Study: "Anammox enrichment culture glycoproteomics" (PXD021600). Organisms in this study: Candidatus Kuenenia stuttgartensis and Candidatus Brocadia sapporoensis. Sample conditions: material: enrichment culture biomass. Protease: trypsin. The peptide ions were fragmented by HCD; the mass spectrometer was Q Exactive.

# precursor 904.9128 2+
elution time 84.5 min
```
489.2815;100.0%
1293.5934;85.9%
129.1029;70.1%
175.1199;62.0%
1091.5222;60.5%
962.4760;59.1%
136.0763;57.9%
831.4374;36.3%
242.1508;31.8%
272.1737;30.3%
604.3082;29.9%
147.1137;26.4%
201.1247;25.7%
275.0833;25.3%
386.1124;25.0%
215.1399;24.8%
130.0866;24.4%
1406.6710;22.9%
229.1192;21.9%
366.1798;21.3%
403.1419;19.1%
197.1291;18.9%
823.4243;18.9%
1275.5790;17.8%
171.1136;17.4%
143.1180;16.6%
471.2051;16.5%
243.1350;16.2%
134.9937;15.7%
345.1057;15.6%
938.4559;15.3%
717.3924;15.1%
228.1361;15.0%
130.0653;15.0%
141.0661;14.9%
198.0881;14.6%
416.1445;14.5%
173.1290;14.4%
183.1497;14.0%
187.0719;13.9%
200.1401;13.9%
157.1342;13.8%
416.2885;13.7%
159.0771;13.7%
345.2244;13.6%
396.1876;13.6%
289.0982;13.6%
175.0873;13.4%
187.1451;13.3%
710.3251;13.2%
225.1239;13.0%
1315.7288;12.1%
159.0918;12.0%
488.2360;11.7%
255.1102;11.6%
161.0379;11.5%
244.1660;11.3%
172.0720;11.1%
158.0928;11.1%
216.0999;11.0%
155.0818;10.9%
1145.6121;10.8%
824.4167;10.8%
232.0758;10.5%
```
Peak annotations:
175.1199	y1 +R
345.2244	y3 +GL
489.2815	y5 +GS
604.3082	y6 +D
717.3924	y7 +I
831.4374	y8 +N
962.4760	y9 +M
1091.5222	y10 +E
1293.5934	y11 +W(ox)
1406.6710	y12 +I
172.0720	b3 +GGG
275.0833	b4 +C
403.1419	b5 +Q
158.0928	y1-NH3
1275.5790	y11-H2O
386.1124	b5-NH3
143.1180	GL-CO internal
161.0379	GC internal
171.1136	GL internal
200.1401	NI-CO internal
201.1247	ID-CO internal
228.1361	NI internal
229.1192	ID internal
232.0758	CQ internal
242.1508	QI internal
289.0982	GCQ internal
159.0918	immonium W
Top candidate: GGGCQIW(ox)EMNIDGSGLR
Posterior probability: 99%
PTMs: oxidation on W7
Calculated mass: 1807.7982 Da
Error: +7.1 ppm
Intensity explained: 54%
Observed mass: 1807.811 Da